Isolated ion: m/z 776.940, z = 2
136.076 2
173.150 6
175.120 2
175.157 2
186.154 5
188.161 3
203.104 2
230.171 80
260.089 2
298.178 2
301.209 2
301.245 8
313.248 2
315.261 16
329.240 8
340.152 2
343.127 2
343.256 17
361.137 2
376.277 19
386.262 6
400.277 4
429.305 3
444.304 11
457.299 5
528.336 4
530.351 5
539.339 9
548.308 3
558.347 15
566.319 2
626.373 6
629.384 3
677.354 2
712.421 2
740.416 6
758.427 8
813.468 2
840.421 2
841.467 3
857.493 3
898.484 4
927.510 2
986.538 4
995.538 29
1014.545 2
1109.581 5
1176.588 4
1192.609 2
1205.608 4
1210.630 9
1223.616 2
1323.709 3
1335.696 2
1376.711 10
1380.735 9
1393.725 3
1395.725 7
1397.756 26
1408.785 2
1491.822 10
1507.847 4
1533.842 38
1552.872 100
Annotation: 136.076 is immonium Y; 230.171 is cleaved tag; 315.261 is a1; 343.256 is b1; 376.277 is y1; 444.304 is b2; 530.351 is a3; 539.339 is y2; 558.347 is b3; 626.373 is y3; 712.421 is b5; 740.416 is y4; 813.468 is b6; 841.467 is y5; 898.484 is y6; 927.510 is b7; 995.538 is y7; 1014.545 is b8; 1109.581 is y8; 1192.609 is y9-H2O; 1210.630 is y9; 1552.872 is precursor
Peptide candidates:
  [TMT6plex]-ITNPGTNSYK[TMT6plex] (99%)
Chemical formula: C63[13C]8H115N15[15N]2O21; Monoisotopic mass: 1551.8663 Da; Share of listed intensity explained: 61%; Backbone bonds with an ion: 9 of 9; Source protein: Glutamine synthetase (glnA1, Q0K990); Species: Cupriavidus necator; Specificity: one end was not made by the enzyme; Order taken from the database: none

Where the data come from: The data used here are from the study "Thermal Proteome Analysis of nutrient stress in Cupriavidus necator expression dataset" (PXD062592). Sample organism: Cupriavidus necator H16. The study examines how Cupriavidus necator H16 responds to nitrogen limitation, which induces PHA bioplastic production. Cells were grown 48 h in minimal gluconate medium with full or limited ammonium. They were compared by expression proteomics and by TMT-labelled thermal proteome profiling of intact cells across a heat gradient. Sample details: strain: H16; material: cells. Enzymatic digestion was performed using trypsin. The experiment used Q Exactive as its mass spectrometer. Processing: isotope clusters collapsed and converted to charge 1; other peaks left as measured.